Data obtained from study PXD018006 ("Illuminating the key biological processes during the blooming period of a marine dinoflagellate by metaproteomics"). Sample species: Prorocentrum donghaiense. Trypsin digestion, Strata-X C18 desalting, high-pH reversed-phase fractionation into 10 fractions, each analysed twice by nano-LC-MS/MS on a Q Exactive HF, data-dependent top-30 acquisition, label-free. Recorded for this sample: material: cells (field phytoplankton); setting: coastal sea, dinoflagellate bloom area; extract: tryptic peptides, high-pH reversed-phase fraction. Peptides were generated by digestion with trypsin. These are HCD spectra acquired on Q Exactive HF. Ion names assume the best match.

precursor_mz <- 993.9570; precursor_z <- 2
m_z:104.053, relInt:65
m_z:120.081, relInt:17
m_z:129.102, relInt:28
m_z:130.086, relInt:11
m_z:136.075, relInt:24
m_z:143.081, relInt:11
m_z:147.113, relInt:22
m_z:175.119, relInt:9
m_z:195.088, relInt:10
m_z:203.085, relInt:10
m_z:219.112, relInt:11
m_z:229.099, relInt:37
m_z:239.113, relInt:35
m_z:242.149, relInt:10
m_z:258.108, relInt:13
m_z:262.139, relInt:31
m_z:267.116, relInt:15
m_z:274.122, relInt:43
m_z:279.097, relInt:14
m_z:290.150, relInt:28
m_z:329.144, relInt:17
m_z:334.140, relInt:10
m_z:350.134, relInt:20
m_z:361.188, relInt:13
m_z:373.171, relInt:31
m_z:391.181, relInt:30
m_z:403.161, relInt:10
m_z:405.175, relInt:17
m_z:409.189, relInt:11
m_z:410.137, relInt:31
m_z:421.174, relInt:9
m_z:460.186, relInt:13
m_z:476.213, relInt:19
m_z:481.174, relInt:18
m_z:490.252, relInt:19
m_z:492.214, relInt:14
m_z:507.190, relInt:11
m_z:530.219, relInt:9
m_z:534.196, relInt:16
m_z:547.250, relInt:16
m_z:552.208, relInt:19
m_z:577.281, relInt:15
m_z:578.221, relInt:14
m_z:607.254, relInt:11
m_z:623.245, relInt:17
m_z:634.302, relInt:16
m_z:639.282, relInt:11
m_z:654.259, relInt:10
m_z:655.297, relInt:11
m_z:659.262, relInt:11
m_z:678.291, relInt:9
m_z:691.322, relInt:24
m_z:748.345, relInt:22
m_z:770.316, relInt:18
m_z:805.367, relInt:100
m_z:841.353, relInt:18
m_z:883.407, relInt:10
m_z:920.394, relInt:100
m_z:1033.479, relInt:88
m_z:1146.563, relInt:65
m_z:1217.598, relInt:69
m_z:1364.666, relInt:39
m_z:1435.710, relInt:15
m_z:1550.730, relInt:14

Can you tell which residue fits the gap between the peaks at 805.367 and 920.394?
Measured gap 115.027 versus residue mass 115.027: a match to aspartate (D).

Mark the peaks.
147.11: y(1)
262.14: y(2)
391.18: y(3)
490.25: y(4)
577.28: y(5)
634.30: y(6)
691.32: y(7)
748.35: y(8)
805.37: y(9)
920.39: y(10)
1033.48: y(11)
1146.56: y(12)
1217.60: y(13)
1364.67: y(14)
1435.71: y(15)
1550.73: y(16)
143.08: b(2)
274.12: b(3)
552.21: b(5)
623.25: b(6)
770.32: b(7)
841.35: b(8)
129.10: y(1)-H2O
130.09: y(1)-NH3
373.17: y(3)-H2O
534.20: b(5)-H2O
203.09: internal AM
219.11: internal AF
279.10: internal YD
290.15: internal AFA
334.14: internal DAF
350.13: internal YDA
405.18: internal DAFA
410.14: internal MYD
481.17: internal AMYD
104.05: M immonium
120.08: F immonium
136.08: Y immonium

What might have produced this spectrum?
AAMYDAFALIDGGGGSVEDK (99%)

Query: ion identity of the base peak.
That peak, m/z 805.367, is y(9): the last 9 residues (GGGGSVEDK), charge 1+.

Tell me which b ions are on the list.
b2, b3, b5, b6, b7 and b8.

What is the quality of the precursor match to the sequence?
By calculation the m/z is 993.9593, which means an error of -2.3 ppm.

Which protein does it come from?
EF-hand domain-containing protein (PCOR1329_LOCUS82967, A0ABN9Y6L0, Prorocentrum cordatum), residues 197 to 216; it is shared, with other genes numbering 2.